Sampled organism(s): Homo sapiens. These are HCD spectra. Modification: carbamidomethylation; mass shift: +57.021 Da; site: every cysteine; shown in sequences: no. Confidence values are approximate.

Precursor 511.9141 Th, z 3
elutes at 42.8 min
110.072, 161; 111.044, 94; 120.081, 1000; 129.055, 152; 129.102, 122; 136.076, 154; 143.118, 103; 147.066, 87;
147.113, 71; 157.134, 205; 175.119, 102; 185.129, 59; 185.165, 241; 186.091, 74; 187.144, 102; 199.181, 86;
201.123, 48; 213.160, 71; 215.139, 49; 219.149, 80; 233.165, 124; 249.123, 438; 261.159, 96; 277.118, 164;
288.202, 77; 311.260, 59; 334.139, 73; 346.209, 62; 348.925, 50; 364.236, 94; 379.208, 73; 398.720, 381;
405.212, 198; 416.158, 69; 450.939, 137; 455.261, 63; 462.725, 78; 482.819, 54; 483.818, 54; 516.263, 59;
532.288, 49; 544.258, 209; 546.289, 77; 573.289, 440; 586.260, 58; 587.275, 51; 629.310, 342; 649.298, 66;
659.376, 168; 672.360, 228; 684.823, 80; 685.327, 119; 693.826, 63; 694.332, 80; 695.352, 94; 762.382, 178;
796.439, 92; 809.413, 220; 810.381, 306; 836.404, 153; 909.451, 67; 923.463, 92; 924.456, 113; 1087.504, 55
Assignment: FEGIYDHVGHFGR (prob. 99%)
Modifications: none; Monoisotopic mass: 1532.7161 Da; Share of listed intensity explained: 50%; From protein: Solute carrier family 22 member 16 (SLC22A16, Q86VW1); Organism: Homo sapiens; Measured neutral mass: 1532.720 Da
Fragment matches:
mz,ion
120.081,immonium F
573.289,y5
249.123,a2
629.310,y11 2+
672.360,y6
809.413,y7
544.258,y9 2+
405.212,y7 2+
277.118,b2
110.072,immonium H
136.076,immonium Y
685.327,y12-NH3 2+
175.119,y1
684.823,y12-H2O 2+
694.332,y12 2+ iso1
462.725,y8 2+
334.139,b3
379.208,y3
416.158,YDH internal
693.826,y12 2+
516.263,y4
1087.504,y9